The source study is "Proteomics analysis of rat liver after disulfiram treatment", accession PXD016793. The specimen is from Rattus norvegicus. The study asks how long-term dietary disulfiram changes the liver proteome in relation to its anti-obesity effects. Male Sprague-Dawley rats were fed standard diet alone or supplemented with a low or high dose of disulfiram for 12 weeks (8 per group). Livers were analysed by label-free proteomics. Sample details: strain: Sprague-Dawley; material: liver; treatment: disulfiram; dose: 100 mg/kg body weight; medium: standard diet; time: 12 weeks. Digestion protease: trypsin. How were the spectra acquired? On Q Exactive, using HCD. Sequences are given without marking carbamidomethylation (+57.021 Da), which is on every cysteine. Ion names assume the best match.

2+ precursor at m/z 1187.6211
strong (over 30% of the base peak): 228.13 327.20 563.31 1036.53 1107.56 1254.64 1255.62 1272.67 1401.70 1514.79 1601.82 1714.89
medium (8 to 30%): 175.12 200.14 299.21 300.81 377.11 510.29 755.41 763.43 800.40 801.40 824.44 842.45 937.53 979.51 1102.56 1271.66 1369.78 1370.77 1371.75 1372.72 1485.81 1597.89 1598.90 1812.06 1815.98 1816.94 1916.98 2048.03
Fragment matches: 175.12 y1, 563.31 y5, 763.43 y7, 979.51 y9, 1036.53 y10, 1107.56 y11, 1254.64 y12, 1401.70 y13, 1514.79 y14, 1601.82 y15, 801.40 y15^2, 1714.89 y16, 1916.98 y18, 2048.03 y19, 228.13 b2, 327.20 b3, 755.41 b7-H2O, 842.45 b8-H2O, 200.14 a2, 299.21 a3
Match: NLVMTTLSLFFAGSETVSSTLR
Match confidence: 0.99
PTMs: none; Theoretical neutral mass: 2373.2250 Da; Precursor error: +1.1 ppm; Explained intensity: 67%; Order taken from the database: N1-L2, S14-E15, T16-V17, S18-L21